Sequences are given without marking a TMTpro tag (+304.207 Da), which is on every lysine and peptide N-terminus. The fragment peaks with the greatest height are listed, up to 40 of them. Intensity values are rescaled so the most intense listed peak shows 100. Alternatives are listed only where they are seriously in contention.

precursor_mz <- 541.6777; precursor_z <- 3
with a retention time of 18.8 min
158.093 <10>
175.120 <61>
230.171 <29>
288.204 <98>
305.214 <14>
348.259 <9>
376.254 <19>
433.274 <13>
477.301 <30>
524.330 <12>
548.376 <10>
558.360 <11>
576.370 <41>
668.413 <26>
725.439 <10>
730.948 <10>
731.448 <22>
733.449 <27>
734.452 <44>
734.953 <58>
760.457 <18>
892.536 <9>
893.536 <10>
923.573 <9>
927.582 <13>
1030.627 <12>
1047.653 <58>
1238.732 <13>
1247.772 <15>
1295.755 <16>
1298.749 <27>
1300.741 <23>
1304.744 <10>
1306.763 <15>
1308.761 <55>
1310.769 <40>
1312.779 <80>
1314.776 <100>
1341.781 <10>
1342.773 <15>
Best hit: ATVPKTEIR
Confidence: firm, 99%
Error: +6.2 ppm
Intensity explained: 40%
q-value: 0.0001
Observed mass: 1622.011 Da
Fragment ions:
158.09  y1-NH3
175.12  y1
288.20  y2
305.21  whole tag
348.26  a1
376.25  b1
477.30  b2
524.33  y6++
548.38  a3
558.36  b3-H2O
576.37  b3
668.41  b7++
760.46  int(PKTE)
1030.63  y6-NH3
1047.65  y6
1247.77  y8

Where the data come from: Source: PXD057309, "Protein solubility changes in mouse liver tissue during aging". The sample derives from Mus musculus. Liver fractions run on short gels, in-gel trypsin digestion, TMT 18-plex labelling, pooled, basic pH reverse-phase offline fractionation, nano C18 acidic LC-MS/MS (90 min) in data-dependent HCD mode. Experimental condition: run type: fraction series; material: liver; fraction: 48. Protease used: trypsin. Mass spectrometer Orbitrap Exploris 480, fragmentation HCD.